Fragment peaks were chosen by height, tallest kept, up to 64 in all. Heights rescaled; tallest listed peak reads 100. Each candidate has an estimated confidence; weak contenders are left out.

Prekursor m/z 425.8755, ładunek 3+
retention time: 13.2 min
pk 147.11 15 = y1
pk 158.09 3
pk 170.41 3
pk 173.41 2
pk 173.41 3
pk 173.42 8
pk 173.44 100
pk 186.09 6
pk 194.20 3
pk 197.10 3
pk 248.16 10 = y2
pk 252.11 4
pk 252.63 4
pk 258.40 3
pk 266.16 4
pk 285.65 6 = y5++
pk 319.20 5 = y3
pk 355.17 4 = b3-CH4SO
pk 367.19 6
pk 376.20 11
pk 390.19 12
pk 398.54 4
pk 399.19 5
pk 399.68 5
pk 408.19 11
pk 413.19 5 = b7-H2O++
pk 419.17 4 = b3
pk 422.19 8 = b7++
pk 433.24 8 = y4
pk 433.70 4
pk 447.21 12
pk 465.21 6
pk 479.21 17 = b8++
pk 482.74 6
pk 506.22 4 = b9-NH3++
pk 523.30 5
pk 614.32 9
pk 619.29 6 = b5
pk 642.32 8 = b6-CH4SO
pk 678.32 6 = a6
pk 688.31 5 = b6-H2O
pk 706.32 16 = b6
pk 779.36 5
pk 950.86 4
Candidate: M(+15.99)DRLSSHNATK
Confidence: 99%
Lower-ranked matches: none close
Modified residues: oxidation on M1 | Formula: C50H86N18O19S | Matched intensity: 34% | Bonds covered: 7 of 10 | Precursor neutral mass: 1274.605 Da | Residues the ladder does not order: M1-R3, L4-S5

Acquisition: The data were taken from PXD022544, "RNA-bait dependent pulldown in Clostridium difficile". Sample: Clostridioides difficile 630. The digesting enzyme was trypsin. These are HCD spectra acquired on Orbitrap Fusion.